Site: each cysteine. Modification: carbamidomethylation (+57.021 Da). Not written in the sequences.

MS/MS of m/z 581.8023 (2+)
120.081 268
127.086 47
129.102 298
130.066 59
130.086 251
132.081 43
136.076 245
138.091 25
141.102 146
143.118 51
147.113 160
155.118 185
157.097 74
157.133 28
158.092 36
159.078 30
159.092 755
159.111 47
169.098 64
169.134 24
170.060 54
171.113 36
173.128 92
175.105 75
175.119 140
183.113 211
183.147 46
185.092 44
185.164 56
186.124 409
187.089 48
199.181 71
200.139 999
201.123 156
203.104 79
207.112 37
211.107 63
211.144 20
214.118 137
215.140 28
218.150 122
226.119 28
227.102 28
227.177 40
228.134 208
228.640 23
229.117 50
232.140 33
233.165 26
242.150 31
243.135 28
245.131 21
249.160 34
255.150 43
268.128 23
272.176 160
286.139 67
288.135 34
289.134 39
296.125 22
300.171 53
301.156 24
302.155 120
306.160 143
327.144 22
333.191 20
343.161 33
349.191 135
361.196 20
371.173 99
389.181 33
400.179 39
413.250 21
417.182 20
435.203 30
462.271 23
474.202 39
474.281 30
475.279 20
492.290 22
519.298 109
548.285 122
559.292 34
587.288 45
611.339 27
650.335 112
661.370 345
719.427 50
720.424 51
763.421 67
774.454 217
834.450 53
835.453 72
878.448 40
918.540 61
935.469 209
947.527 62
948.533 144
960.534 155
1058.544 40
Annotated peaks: 129.102 y1-H2O+; 130.086 y1-NH3+; 147.113 y1+; 200.139 a2+; 201.123 y2-NH3+; 211.107 b2-NH3+; 218.150 y2+; 228.134 b2+; 268.128 b3-NH3+; 286.139 internal-LGD; 302.155 internal-IMG; 349.191 y3+; 400.179 b4+; 417.182 internal-GDIM; 462.271 y4+; 519.298 y5+; 650.335 y6+; 763.421 y7+; 878.448 y8+; 935.469 y9+
Assignment: NLGDIMGLMAK (0.99)
Modifications: none
Chemical formula: C49H87N13O15S2
Monoisotopic mass: 1161.5886 Da
Precursor error: +1.2 ppm
Explained intensity: 33%
Backbone bonds with an ion: 9 of 10
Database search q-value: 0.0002
Observed mass: 1161.590 Da
Order not fixed by the main ion series: N1-L2
Probable co-eluting peptide: TTWIIIEMR (2+, m/z 581.82): 175.119 y1+; 203.104 b2+; 306.160 y2+; 389.181 b3+; 435.203 y3+; 548.285 y4+; 661.370 y5+; 774.454 y6+; 960.534 y7+

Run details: Enzyme: trypsin. Recorded with HCD fragmentation (instrument: Q Exactive HF).